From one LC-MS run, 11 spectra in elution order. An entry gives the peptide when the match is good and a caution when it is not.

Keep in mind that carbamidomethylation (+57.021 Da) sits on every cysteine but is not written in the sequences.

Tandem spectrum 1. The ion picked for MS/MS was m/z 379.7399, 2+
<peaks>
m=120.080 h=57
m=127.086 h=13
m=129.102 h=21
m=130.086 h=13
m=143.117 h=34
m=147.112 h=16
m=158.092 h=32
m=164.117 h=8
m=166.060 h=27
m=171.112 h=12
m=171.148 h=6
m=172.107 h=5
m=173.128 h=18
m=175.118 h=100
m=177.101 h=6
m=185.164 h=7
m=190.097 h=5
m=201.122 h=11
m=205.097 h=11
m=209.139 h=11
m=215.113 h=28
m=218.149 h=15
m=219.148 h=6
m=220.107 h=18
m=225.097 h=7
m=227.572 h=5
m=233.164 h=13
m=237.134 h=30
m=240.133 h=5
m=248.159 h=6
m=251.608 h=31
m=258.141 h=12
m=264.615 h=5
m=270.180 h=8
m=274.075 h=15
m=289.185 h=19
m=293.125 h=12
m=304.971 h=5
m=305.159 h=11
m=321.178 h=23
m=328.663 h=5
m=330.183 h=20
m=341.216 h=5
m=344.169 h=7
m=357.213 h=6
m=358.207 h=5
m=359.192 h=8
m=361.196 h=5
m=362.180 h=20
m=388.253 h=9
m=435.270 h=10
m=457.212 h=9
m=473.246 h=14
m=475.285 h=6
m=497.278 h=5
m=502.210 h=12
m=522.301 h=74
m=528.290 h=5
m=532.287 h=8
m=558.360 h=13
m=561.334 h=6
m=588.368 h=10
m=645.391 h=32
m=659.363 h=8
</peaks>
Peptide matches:
- LGLEAKK [60%]
- GILVQTK [5%]
Precursor neutral mass: 757.465 Da
What each peak is (first sequence): 129.102 is y1-H2O, 130.086 is y1-NH3, 143.117 is a2, 147.112 is y1, 171.112 is b2, 475.285 is y4, 588.368 is y5, 645.391 is y6

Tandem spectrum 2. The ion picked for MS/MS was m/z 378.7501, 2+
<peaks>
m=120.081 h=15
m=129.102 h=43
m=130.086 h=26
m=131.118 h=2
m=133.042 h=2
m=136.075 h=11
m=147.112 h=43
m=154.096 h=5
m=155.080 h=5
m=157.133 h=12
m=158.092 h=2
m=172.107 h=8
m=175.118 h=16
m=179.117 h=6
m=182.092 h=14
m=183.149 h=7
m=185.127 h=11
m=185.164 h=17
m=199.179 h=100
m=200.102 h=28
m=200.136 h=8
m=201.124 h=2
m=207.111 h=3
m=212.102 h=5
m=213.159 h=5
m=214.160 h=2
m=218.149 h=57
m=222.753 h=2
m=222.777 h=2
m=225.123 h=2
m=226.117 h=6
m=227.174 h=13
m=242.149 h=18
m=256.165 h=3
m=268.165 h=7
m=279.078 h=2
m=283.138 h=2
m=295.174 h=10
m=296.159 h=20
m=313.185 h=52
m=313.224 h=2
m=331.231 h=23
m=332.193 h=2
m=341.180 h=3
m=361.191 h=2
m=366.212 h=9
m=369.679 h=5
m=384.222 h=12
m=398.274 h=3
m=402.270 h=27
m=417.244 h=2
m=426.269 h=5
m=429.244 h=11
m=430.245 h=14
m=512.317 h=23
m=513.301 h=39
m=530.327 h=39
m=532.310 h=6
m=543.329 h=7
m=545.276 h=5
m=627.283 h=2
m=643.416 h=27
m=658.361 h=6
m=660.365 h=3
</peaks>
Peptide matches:
- LLQAIAK [95%]
Precursor mass error: -6.4 ppm
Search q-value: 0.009
Precursor neutral mass: 755.486 Da
What each peak is: 129.102 is y1-H2O, 130.086 is y1-NH3, 147.112 is y1, 157.133 is AI-CO internal, 172.107 is QA-CO internal, 185.127 is AI internal, 199.179 is a2, 200.102 is QA internal, 200.136 is y2-H2O, 201.124 is y2-NH3, 218.149 is y2, 227.174 is b2, 242.149 is LQ internal, 256.165 is AIA internal, 313.185 is LQA internal, 313.224 is y3-H2O, 331.231 is y3, 384.222 is QAIA internal, 398.274 is a4, 402.270 is y4, 426.269 is b4, 513.301 is y5-NH3, 530.327 is y5, 643.416 is y6

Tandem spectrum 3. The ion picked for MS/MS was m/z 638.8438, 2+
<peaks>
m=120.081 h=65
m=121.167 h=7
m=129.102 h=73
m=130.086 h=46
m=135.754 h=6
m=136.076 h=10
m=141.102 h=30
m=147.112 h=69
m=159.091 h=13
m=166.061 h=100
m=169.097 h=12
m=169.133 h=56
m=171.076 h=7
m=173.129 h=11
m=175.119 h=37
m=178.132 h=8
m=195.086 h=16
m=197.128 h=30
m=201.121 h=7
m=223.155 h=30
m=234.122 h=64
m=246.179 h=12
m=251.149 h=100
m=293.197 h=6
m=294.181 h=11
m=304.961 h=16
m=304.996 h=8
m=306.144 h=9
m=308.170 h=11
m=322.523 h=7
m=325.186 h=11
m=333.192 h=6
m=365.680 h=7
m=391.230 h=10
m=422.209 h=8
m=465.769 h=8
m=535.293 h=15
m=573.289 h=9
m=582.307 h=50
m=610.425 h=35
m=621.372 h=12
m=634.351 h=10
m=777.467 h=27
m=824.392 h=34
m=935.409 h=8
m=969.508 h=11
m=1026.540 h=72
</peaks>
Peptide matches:
- IHGSSFLTSTVK [85%]
Precursor mass error: -7.2 ppm
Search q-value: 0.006
From protein: YEATS domain-containing protein 2 (Yeats2, Q3TUF7)
Organism: Mus musculus
Precursor neutral mass: 1275.673 Da
What each peak is: 120.081 is imm. F, 129.102 is y1-H2O, 130.086 is y1-NH3, 147.112 is y1, 223.155 is a2, 246.179 is y2, 251.149 is b2, 308.170 is b3, 582.307 is y11(2+), 1026.540 is y10

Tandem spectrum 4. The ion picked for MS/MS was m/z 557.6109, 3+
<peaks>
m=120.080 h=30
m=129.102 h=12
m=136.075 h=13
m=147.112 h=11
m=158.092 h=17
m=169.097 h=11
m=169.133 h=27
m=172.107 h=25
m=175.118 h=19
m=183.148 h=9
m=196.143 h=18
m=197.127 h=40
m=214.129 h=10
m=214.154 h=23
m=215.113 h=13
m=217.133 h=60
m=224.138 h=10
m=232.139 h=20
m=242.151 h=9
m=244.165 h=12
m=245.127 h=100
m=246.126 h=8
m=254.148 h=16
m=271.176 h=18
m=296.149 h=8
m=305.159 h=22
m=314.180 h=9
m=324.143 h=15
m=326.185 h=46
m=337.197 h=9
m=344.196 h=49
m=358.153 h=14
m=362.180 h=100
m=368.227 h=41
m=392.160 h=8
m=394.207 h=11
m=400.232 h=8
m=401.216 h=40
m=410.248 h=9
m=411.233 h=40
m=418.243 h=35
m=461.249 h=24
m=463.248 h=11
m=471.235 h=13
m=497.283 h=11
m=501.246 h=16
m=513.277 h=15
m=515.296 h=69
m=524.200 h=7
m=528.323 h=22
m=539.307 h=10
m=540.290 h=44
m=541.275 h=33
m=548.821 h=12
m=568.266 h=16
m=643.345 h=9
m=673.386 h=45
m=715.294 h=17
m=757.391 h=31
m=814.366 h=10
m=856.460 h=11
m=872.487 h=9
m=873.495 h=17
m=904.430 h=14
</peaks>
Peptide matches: not identified
Precursor neutral mass: 1669.811 Da

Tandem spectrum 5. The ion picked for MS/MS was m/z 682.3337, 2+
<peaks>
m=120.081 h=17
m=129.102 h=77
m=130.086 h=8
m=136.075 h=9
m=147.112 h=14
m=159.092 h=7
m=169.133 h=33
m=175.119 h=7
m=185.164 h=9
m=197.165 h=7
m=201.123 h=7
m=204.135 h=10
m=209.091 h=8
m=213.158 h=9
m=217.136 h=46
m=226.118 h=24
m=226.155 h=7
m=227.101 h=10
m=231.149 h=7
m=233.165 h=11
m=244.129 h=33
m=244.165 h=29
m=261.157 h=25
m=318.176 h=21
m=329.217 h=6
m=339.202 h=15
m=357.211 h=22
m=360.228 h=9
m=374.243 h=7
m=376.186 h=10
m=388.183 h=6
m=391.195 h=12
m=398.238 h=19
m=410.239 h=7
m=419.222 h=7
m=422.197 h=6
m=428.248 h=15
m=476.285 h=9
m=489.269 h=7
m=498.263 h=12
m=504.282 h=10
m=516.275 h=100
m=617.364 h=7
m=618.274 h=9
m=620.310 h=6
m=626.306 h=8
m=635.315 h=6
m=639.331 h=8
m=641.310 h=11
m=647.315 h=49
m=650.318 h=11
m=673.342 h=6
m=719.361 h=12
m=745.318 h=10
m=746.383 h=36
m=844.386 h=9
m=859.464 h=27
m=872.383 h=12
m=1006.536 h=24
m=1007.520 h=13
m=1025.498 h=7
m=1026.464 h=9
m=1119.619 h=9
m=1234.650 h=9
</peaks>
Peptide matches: unidentified
Precursor neutral mass: 1362.653 Da
Part of the spectrum fits: KDIFLVMPTGGGK (2+), giving 147.112 is y1, 204.135 is y2, 244.129 is b2, 261.157 is y3, 318.176 is y4, 357.211 is b3, 419.222 is y5, 504.282 is b4, 516.275 is y6, 617.364 is b5, 647.315 is y7, 746.383 is y8, 1006.536 is y10, 1119.619 is y11, 1234.650 is y12

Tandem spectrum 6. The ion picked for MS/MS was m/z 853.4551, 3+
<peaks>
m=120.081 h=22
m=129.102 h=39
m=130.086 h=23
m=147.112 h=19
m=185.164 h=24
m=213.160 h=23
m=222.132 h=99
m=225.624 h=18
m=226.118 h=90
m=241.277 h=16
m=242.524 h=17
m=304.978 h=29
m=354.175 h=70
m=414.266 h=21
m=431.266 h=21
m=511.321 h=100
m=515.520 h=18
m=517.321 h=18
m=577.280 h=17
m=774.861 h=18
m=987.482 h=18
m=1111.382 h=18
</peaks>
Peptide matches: no peptide assigned
Precursor neutral mass: 2557.343 Da

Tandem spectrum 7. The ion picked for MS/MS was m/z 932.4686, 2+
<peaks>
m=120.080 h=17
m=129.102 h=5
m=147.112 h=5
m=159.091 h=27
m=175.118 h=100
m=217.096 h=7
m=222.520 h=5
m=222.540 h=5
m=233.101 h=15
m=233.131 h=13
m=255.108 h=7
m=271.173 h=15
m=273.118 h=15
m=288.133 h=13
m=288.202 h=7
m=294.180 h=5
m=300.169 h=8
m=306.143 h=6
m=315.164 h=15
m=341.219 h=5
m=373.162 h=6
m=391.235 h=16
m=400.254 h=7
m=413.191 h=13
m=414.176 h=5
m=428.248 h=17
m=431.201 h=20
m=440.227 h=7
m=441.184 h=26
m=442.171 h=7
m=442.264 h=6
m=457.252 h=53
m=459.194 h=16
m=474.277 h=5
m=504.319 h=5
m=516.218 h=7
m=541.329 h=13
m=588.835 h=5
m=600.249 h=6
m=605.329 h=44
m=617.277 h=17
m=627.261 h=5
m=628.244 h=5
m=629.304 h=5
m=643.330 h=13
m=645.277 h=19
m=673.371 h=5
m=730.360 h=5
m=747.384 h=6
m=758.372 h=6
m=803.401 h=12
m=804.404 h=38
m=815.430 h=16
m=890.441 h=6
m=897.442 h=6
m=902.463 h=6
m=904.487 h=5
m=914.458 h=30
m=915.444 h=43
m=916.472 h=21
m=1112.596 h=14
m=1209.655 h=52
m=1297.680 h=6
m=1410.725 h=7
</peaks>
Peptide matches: no peptide assigned
Precursor neutral mass: 1862.923 Da

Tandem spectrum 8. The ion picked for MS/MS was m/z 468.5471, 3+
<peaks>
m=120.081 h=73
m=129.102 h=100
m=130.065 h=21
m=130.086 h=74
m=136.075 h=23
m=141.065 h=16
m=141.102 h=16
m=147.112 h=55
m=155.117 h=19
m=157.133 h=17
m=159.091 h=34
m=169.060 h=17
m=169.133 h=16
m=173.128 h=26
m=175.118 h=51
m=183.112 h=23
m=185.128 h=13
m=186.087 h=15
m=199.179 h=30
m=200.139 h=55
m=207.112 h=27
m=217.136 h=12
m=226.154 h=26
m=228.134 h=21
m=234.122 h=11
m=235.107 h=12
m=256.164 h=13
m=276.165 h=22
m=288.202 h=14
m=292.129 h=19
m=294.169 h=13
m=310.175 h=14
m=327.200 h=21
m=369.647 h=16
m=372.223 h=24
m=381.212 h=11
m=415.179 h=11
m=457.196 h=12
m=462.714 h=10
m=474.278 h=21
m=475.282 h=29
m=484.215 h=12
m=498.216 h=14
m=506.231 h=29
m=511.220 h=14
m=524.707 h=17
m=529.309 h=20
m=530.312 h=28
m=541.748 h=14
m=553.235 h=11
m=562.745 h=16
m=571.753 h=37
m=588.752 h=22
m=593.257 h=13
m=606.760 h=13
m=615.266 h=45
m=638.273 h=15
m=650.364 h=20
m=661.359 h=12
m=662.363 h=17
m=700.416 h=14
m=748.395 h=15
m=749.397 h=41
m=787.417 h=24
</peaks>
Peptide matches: no reliable match
Precursor neutral mass: 1402.619 Da

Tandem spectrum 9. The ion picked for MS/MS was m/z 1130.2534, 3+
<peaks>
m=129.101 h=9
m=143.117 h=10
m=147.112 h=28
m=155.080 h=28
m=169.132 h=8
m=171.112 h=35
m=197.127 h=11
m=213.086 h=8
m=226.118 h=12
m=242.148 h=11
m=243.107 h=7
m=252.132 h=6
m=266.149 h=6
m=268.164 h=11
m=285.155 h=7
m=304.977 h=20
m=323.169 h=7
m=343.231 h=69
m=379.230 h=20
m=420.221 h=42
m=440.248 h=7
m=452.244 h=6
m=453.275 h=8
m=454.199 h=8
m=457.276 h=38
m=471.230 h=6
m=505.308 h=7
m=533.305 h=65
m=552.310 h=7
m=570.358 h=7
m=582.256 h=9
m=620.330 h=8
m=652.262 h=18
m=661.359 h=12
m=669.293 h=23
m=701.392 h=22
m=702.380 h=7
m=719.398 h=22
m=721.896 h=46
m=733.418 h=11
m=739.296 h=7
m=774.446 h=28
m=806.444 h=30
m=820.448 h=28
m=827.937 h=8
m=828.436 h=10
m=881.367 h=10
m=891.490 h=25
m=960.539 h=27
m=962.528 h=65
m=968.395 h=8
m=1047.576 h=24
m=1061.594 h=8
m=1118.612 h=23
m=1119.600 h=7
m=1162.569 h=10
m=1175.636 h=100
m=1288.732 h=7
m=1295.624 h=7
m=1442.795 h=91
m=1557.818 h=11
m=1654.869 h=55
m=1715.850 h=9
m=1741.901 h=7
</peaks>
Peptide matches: unidentified
Precursor neutral mass: 3387.738 Da

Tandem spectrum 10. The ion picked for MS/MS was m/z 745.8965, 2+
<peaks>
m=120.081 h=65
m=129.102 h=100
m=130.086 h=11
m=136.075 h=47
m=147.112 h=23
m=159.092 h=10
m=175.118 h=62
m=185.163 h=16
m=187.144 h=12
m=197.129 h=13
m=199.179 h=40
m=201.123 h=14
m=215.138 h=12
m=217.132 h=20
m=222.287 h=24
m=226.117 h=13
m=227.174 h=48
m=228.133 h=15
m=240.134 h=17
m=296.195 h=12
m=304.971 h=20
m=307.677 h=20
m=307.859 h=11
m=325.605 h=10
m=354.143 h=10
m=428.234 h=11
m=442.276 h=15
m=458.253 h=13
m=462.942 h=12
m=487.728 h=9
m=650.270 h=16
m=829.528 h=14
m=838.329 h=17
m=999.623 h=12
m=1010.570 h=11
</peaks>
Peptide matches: no peptide assigned
Precursor neutral mass: 1489.778 Da

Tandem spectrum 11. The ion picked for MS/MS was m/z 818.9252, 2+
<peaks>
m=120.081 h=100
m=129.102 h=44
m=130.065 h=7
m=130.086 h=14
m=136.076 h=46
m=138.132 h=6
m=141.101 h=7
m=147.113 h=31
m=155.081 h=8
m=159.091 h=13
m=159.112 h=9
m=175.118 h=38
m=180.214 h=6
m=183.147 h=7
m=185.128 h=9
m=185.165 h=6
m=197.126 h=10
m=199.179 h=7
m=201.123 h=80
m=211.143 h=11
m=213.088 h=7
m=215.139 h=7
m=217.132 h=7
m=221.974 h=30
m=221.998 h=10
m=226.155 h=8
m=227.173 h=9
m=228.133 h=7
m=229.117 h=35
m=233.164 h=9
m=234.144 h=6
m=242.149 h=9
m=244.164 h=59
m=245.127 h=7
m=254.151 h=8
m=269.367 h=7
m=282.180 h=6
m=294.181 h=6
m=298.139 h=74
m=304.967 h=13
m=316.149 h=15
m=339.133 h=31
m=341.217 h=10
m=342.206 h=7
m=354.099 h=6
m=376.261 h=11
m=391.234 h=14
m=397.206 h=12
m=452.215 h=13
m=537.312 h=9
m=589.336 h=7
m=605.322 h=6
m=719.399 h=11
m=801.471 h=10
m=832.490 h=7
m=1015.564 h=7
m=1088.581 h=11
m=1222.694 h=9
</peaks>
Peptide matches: unknown
Precursor neutral mass: 1635.836 Da

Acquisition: The sample is from Mus musculus. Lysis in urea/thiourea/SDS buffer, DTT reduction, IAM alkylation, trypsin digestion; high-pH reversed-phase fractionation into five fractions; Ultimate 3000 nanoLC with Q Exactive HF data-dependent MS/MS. Recorded for this sample: material: male germ cells; fraction: fraction 5. enzyme=trypsin. Run on Q Exactive HF, fragmented with HCD.